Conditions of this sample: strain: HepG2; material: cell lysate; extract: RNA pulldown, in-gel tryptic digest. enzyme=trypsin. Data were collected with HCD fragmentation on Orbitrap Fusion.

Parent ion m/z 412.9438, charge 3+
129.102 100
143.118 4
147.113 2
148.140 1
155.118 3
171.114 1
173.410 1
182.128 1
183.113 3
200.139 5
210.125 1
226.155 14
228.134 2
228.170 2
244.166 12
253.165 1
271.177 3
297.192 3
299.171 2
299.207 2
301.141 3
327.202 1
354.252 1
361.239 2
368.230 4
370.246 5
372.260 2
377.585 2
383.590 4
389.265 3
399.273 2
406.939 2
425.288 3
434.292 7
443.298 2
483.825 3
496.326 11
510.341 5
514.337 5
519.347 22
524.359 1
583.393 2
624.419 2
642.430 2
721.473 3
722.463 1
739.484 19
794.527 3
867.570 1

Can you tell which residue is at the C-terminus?
K (lysine).

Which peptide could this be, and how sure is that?
AKAVKPKAAKPK
Reliability: almost certain, 99%

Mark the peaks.
129.102 (y1-18), 147.113 (y1), 182.128 (b2-18), 183.113 (b2-17), 200.139 (b2), 226.155 (y2-18), 244.166 (y2), 253.165 (b3-18), 271.177 (b3), 297.192 (PKA internal), 299.207 (KAV internal), 354.252 (y3-18), 368.230 (PKAA internal), 370.246 (b4), 372.260 (y3), 389.265 (y11(3+)), 399.273 (KAAK internal), 406.939 (precursor-18(3+)), 425.288 (y4-18), 434.292 (y8(2+)), 443.298 (y4), 483.825 (y9(2+)), 496.326 (PKAAK internal), 514.337 (y5), 519.347 (y10(2+)), 583.393 (y11(2+)), 642.430 (y6), 722.463 (y7-17), 739.484 (y7), 794.527 (b8), 867.570 (y8)